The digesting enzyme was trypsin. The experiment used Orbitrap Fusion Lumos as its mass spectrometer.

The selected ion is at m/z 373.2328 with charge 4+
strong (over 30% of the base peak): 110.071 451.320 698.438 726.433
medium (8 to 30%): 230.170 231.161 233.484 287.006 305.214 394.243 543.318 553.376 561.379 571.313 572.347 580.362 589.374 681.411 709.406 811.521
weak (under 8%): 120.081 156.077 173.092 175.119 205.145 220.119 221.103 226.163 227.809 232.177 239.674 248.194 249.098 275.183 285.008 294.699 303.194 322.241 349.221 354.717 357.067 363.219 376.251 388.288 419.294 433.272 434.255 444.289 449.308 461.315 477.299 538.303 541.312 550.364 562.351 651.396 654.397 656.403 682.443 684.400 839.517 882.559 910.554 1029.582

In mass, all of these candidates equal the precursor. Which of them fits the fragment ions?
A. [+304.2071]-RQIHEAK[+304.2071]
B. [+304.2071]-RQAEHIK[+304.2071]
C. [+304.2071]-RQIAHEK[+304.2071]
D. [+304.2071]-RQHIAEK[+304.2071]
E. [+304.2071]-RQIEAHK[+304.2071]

[+304.2071]-RQHIAEK[+304.2071] (D). How many b and y ions match? 8 for A, 6 for B, 8 for C, 10 for D and 7 for E.

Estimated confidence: 99%
Peaks accounted for:
m/z 451.320: y1
m/z 226.163: y1++
m/z 580.362: y2
m/z 651.396: y3
m/z 461.315: b1
m/z 231.161: b1++
m/z 589.374: b2
m/z 726.433: b3
m/z 839.517: b4
m/z 910.554: b5
m/z 562.351: y2-H2O
m/z 572.347: b2-NH3
m/z 709.406: b3-NH3
m/z 354.717: b3-H2O++
m/z 561.379: a2
m/z 698.438: a3
m/z 811.521: a4
m/z 882.559: a5
m/z 110.071: H immonium
m/z 305.214: whole tag